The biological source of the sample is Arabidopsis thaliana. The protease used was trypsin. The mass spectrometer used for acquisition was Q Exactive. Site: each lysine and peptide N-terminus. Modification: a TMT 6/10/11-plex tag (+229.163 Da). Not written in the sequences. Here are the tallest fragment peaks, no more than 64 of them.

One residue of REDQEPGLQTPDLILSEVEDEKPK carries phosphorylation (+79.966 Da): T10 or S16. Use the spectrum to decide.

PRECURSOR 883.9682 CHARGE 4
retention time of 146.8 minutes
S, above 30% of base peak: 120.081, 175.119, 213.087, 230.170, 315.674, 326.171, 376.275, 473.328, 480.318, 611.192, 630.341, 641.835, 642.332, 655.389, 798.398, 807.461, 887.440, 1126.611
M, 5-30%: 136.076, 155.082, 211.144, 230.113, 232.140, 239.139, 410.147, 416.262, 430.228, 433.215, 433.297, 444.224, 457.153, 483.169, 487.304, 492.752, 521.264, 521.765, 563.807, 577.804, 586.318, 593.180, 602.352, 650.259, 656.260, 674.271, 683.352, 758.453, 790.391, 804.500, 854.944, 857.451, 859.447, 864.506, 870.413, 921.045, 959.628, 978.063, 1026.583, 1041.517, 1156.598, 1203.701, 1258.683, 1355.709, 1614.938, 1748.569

Evidence: b12 2+ at 798.398 and b13 2+ at 854.944. Fits S16. Does not fit T10. REDQEPGLQTPDLILS(ph)EVEDEKPK, modified at S16.

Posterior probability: 99%
Peak identities:
376.275,y1
473.328,y2
959.628,y4
480.318,y4 2+
1203.701,y6
602.352,y6 2+
630.341,b3
315.674,b3 2+
887.440,b5
444.224,b5 2+
492.752,b6 2+
1041.517,b7
521.264,b7 2+
577.804,b8 2+
641.835,b9 2+
798.398,b12 2+
854.944,b13 2+
807.461,y10-H3PO4 2+
978.063,y13-H3PO4 2+
1026.583,y14-H3PO4 2+
870.413,b5-NH3
683.352,b10-H2O 2+
859.447,a5
155.082,internal PG
213.087,internal PD
230.113,internal QT
326.171,internal PDL
487.304,internal EK
230.170,tag ion
642.332,b9 2+ M+1